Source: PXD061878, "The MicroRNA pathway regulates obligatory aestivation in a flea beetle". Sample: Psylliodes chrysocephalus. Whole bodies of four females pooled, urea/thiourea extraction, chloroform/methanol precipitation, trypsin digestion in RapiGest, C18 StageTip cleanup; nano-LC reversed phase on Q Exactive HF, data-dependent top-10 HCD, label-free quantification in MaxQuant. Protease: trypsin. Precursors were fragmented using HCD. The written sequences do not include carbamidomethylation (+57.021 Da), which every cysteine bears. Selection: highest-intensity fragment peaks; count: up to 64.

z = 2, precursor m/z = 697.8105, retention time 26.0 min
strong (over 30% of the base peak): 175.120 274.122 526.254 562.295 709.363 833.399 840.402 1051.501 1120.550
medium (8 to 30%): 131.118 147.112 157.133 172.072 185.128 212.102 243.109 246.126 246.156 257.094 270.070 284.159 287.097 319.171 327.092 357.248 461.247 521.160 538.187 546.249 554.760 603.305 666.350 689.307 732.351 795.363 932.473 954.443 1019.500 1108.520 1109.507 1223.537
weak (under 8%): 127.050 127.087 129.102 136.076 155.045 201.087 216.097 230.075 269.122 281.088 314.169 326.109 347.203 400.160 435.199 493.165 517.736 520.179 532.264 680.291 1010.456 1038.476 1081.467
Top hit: GNDGPNMFTNTAR, probability 0.99
Modifications: none
Calculated monoisotopic mass: 1393.6045 Da
Share of listed intensity explained: 52%
Protein's organism: Psylliodes chrysocephalus
Precursor neutral mass: 1393.606 Da
Interpreted peaks: 155.045 b2-NH3, 172.072 b2, 175.120 y1, 212.102 internal-PN, 216.097 internal-TN, 230.075 internal-ND, 246.156 y2, 269.122 internal-GPN, 270.070 b3-NH3, 287.097 b3, 326.109 b4-H2O, 327.092 b4-NH3, 347.203 y3, 461.247 y4, 517.736 y9-NH3²⁺, 526.254 y9²⁺, 538.187 b6-NH3, 546.249 y10-NH3²⁺, 554.760 y10²⁺, 562.295 y5, 709.363 y6, 840.402 y7, 954.443 y8, 1051.501 y9, 1108.520 y10, 1223.537 y11